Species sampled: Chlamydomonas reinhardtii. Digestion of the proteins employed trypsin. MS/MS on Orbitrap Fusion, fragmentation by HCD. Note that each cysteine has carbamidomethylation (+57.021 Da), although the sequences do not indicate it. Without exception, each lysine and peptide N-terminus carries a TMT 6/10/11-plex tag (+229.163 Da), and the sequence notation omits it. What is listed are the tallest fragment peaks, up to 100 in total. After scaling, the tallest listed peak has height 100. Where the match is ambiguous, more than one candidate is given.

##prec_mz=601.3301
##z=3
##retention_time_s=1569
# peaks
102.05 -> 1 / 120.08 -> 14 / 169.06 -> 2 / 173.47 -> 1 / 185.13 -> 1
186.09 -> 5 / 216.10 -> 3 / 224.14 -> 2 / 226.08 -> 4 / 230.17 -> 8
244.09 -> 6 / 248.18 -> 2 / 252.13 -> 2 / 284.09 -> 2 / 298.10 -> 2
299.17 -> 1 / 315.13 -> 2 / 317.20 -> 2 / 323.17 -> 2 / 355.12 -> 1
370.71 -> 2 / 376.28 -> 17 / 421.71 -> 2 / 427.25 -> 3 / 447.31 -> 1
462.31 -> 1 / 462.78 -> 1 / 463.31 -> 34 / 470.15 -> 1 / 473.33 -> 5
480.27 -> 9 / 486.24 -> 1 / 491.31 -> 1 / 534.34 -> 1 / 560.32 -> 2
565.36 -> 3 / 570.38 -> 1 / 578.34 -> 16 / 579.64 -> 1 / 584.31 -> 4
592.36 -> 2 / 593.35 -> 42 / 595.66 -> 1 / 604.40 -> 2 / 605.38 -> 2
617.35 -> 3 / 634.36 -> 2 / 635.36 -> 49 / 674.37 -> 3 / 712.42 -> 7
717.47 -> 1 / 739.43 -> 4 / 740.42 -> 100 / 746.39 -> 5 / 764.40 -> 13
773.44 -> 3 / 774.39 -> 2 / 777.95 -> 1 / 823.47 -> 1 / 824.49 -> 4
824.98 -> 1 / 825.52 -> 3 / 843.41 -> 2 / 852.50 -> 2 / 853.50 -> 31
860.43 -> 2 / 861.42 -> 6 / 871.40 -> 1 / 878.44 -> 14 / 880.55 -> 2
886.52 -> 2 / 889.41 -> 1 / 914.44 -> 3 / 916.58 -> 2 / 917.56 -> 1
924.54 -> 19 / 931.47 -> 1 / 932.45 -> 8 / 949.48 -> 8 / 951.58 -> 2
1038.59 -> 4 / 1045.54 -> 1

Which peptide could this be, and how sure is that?
SYLFIANEGDSK (confidence 99%)

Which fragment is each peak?
immonium E (102.05); immonium F (120.08); IA internal (185.13); AN internal (186.09); NE-28 internal (216.10); NE-18 internal (226.08); intact tag (230.17); NE internal (244.09); IAN internal (299.17); ANE internal (315.13); b1 (317.20); y1 (376.28); y2 (463.31); b2 (480.27); y3-18 (560.32); a3 (565.36); y3 (578.34); b3 (593.35); y4-18 (617.35); y4 (635.36); a4 (712.42); b4 (740.42); y5-18 (746.39); y5 (764.40); b5 (853.50); y6-18 (860.43); y6-17 (861.42); y6 (878.44); b6 (924.54); y7-18 (931.47); y7-17 (932.45); y7 (949.48); b7 (1038.59); y8-17 (1045.54)

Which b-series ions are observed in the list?
b1, b2, b3, b4, b5, b6 and b7.

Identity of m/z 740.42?
That peak, m/z 740.42, is b4: the first 4 residues (SYLF), charge 1+.

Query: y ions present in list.
y1, y2, y3, y4, y5, y6 and y7.